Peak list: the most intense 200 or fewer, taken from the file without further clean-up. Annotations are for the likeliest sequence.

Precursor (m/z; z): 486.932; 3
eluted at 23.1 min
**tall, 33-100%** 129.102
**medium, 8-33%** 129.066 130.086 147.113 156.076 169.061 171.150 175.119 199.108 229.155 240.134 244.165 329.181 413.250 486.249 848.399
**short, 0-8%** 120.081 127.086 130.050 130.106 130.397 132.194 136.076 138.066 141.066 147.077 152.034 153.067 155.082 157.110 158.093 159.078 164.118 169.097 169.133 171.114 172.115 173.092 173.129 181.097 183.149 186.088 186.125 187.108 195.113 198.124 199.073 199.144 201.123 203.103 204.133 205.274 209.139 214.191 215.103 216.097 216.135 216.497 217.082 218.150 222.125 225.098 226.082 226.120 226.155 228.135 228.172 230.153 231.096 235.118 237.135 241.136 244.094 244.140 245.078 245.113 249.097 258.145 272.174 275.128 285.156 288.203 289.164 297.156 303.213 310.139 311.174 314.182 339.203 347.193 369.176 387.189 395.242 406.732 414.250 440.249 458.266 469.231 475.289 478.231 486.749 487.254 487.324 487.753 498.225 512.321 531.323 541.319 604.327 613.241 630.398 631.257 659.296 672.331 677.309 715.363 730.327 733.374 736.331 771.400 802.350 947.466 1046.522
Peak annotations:
147.113: y1
218.150: y2
347.193: y3
475.289: y4
604.327: y5
733.374: y6
848.399: y7
947.466: y8
186.088: b2
314.182: b3
413.250: b4
512.321: b5
129.102: y1-18
130.086: y1-17
201.123: y2-17
329.181: y3-18
458.266: y4-17
715.363: y6-18
169.061: b2-17
297.156: b3-17
395.242: b4-18
198.124: b4-18^2+
158.093: a2
369.176: int EEK-18
387.189: int EEK
130.106: y1-18 13C
414.250: b4 13C
ID: GQKVVVDEEKEAK [0.99]
Mods: none; Molecular formula: C62H107N17O23; Monoisotopic mass: 1457.7726 Da; Bonds covered: 11 of 12; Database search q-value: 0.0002; Measured neutral mass: 1457.774 Da; Order taken from the database: G1-Q2

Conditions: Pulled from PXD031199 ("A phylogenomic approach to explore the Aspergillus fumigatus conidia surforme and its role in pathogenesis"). Digestion was done with trypsin. Data acquired on Q Exactive HF.